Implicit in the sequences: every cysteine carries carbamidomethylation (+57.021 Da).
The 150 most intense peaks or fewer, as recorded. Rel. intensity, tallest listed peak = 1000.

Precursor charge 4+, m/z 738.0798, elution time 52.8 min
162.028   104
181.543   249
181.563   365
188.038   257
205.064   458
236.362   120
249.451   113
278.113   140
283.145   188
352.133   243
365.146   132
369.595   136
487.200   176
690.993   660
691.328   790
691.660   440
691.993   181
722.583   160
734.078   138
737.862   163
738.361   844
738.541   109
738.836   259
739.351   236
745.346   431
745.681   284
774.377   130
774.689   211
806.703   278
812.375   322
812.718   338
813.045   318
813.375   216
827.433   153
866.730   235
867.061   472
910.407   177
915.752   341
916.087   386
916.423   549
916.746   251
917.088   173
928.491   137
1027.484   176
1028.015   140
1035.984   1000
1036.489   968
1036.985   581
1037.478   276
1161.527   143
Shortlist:
  GM(+15.99)FYNSYPQQDGKSDGTETSTNLHQK - 0.90
Precursor error: +0.6 ppm
Intensity explained: 61%
Bonds covered: 7 of 25
Protein match: Prolyl endopeptidase (Prep, Q9QUR6)
Species: Mus musculus
Order taken from the database: G1-M2, N5-S6, P8-E18, S20-K26
Identified fragments:
b2 205.06
int. YN 278.11
b3 352.13
int. YNS 365.15
y19³⁺ 690.99
y19³⁺ 13C 691.33
y19³⁺ 13C2 691.66
y19³⁺ 13C3 691.99
y20³⁺ 745.35
y20³⁺ 13C 745.68
y22³⁺ 812.38
y7 827.43
y23³⁺ 866.73
y23³⁺ 13C 867.06
y24³⁺ 915.75
y24³⁺ 13C 916.09
y24³⁺ 13C2 916.42
y8 928.49
y19-NH3²⁺ 1027.48
y19²⁺ 1035.98
y19²⁺ 13C 1036.49
y19²⁺ 13C2 1036.99
y19²⁺ 13C3 1037.48

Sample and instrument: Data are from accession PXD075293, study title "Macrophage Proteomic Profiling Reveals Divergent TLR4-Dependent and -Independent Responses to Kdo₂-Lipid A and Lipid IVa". Organism of origin: Mus musculus. Sample conditions: strain: immortalized bone-marrow-derived macrophages (iBMDM); material: cells; genotype: AOAH knockout; treatment: Pam3CSK4 priming then transfected Kdo2-lipid A (double stimulation); time: 6 h priming then 24 h transfection. The protein sample was treated with trypsin for digestion. Data were collected with HCD fragmentation on LTQ Orbitrap Elite.